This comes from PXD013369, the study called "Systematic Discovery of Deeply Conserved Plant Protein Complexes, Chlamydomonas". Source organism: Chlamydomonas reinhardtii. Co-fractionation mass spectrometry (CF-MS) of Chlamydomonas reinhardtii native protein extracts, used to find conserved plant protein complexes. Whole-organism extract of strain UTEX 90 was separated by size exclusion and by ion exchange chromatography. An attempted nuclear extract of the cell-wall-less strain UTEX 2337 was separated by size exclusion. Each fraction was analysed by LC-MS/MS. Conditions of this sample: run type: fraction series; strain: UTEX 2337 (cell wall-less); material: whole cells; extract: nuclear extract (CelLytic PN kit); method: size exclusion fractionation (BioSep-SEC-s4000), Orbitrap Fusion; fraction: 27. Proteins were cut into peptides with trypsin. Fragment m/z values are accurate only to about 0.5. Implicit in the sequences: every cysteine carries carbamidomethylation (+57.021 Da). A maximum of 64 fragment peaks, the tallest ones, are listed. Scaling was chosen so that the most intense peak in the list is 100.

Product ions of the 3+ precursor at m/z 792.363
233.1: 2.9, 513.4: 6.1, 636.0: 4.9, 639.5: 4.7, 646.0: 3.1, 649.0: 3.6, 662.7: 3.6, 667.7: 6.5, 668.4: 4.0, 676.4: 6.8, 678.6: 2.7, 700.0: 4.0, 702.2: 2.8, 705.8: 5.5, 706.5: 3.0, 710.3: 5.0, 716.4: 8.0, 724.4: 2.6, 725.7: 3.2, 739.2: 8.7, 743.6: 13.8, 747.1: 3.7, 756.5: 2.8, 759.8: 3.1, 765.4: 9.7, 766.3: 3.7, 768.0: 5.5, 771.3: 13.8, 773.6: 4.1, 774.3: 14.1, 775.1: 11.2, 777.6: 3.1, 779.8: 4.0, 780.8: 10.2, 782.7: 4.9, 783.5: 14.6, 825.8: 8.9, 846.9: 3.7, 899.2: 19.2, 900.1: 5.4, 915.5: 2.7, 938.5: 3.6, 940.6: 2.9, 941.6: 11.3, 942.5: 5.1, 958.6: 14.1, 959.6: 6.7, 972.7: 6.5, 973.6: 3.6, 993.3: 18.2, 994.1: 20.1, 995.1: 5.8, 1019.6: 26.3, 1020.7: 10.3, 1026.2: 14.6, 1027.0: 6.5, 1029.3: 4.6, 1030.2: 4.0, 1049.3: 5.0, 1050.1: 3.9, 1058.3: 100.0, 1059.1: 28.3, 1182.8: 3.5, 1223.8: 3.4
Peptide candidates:
1) FIGNM[+15.9949]FDDEM[+15.9949]GKPGTFFYVK (fairly high)
Modified residues: oxidation on M5 and oxidation on M10; Intensity explained: 35%; Cleavages seen: 8 of 19; From protein: Phosphoglycerate dehydrogenase (CHLRE_07g344550v5, A0A2K3DKU5); Location: 490-509; Stretches of unproven order: G3-N4, E9-K12, P13-K20
Peak annotations:
233.1: 2.9 <a_2>, 513.4: 6.1 <none>, 636.0: 4.9 <none>, 639.5: 4.7 <none>, 646.0: 3.1 <none>, 649.0: 3.6 <none>, 662.7: 3.6 <none>, 667.7: 6.5 <none>, 668.4: 4.0 <none>, 676.4: 6.8 <none>, 678.6: 2.7 <none>, 700.0: 4.0 <none>, 702.2: 2.8 <none>, 705.8: 5.5 <none>, 706.5: 3.0 <none>, 710.3: 5.0 <y_12(2+)>, 716.4: 8.0 <none>, 724.4: 2.6 <none>, 725.7: 3.2 <none>, 739.2: 8.7 <none>, 743.6: 13.8 <y_19(3+)>, 747.1: 3.7 <none>, 756.5: 2.8 <none>, 759.8: 3.1 <none>, 765.4: 9.7 <none>, 766.3: 3.7 <none>, 768.0: 5.5 <y_13(2+)>, 771.3: 13.8 <none>, 773.6: 4.1 <none>, 774.3: 14.1 <none>, 775.1: 11.2 <none>, 777.6: 3.1 <none>, 779.8: 4.0 <none>, 780.8: 10.2 <none>, 782.7: 4.9 <none>, 783.5: 14.6 <none>, 825.8: 8.9 <y_14(2+)>, 846.9: 3.7 <none>, 899.2: 19.2 <y_15(2+)>, 900.1: 5.4 <none>, 915.5: 2.7 <none>, 938.5: 3.6 <none>, 940.6: 2.9 <none>, 941.6: 11.3 <y_8-NH3>, 942.5: 5.1 <y_8-NH3+i>, 958.6: 14.1 <y_8>, 959.6: 6.7 <y_8+i>, 972.7: 6.5 <y_16(2+)>, 973.6: 3.6 <none>, 993.3: 18.2 <none>, 994.1: 20.1 <none>, 995.1: 5.8 <none>, 1019.6: 26.3 <none>, 1020.7: 10.3 <none>, 1026.2: 14.6 <none>, 1027.0: 6.5 <none>, 1029.3: 4.6 <none>, 1030.2: 4.0 <none>, 1049.3: 5.0 <none>, 1050.1: 3.9 <none>, 1058.3: 100.0 <y_18(2+)>, 1059.1: 28.3 <none>, 1182.8: 3.5 <none>, 1223.8: 3.4 <none>